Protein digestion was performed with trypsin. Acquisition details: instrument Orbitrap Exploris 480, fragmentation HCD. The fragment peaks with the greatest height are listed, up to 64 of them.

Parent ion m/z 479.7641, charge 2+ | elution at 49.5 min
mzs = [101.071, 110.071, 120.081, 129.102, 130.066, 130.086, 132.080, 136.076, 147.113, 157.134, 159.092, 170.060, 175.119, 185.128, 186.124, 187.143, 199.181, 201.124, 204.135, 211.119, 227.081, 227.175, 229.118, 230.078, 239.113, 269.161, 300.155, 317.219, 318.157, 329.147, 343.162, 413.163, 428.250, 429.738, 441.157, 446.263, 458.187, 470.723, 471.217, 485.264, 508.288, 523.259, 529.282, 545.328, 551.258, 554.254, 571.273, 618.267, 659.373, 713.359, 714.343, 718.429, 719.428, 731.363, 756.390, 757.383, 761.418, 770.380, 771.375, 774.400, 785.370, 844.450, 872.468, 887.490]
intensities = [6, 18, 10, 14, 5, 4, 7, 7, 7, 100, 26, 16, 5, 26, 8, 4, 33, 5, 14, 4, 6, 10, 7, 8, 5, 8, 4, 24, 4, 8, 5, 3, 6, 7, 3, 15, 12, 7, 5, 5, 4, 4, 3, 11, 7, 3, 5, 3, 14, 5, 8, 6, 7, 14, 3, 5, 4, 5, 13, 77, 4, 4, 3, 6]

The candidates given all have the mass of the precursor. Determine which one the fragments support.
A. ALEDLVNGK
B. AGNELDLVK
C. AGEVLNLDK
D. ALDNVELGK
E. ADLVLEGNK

Choice D, ALDNVELGK. b and y ion matches: 5 for A, 3 for B, 2 for C, 10 for D and 4 for E.

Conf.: confident
Matched peaks:
129.10	y1-H2O+
130.09	y1-NH3+
147.11	y1+
157.13	a2+
185.13	b2+
186.12	y2-H2O+
201.12	internal LD-CO
204.14	y2+
229.12	internal LD
230.08	internal DN
300.16	b3+
317.22	y3+
329.15	internal DNV
343.16	internal LDN
428.25	y4-H2O+
446.26	y4+
458.19	internal DNVE
545.33	y5+
659.37	y6+
756.39	y7-H2O+
757.38	y7-NH3+
774.40	y7+
887.49	y8+